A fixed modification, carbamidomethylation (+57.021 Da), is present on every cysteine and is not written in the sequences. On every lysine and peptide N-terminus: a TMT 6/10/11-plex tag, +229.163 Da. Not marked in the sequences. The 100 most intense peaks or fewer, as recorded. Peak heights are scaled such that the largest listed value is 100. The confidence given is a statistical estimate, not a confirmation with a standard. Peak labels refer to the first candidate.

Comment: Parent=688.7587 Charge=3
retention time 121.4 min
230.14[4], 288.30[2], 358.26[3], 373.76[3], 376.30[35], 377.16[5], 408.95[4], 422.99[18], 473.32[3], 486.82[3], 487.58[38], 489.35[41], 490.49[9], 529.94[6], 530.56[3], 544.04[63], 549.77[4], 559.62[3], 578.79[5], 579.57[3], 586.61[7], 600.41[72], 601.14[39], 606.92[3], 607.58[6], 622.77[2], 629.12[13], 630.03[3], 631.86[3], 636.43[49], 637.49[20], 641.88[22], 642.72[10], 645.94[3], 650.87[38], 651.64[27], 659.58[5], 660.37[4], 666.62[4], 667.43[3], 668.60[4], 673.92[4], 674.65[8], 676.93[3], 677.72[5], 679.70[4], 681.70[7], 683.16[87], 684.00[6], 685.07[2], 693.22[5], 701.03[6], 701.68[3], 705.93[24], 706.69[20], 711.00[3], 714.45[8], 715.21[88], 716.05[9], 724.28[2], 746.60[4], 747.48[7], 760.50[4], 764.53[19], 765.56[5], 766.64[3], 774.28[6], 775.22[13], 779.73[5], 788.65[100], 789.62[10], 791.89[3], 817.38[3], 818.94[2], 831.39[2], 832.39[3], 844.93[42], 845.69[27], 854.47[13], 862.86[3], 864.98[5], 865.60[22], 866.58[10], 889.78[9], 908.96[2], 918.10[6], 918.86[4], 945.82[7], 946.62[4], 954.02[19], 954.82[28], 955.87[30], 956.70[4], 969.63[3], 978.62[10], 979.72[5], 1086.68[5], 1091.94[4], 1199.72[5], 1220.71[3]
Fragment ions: 376.30 is y1 | 489.35 is y2 | 636.43 is y3 | 764.53 is y4 | 865.60 is y5 | 978.62 is y6 | 1220.71 is y8 | 854.47 is y10(2+) | 422.99 is b3(2+) | 487.58 is b4(2+) | 1086.68 is b5 | 544.04 is b5(2+) | 1199.72 is b6 | 600.41 is b6(2+) | 650.87 is b7(2+) | 715.21 is b8(2+) | 788.65 is b9(2+) | 844.93 is b10(2+) | 747.48 is y4-17 | 641.88 is b7-18(2+) | 705.93 is b8-18(2+) | 683.16 is p-18(3+) | 377.16 is y1+i | 490.49 is y2+i | 637.49 is y3+i | 765.56 is y4+i | 866.58 is y5+i | 979.72 is y6+i
Candidates, best first: {"QKEEILTQFLK": 0.99}
Modifications: only the fixed ones
Elemental formula: C87[13C]12H165N18[15N]3O25
Theoretical neutral mass: 2063.2599 Da
Intensity explained: 63%
Bonds covered: 9 of 10
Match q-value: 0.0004
Order taken from the database: K2-E3

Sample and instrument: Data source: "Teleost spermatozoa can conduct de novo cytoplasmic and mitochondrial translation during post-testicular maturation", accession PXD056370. Organism of origin: Sparus aurata. enzyme=trypsin. These are CID spectra. Fragment tolerance: 0.5 m/z.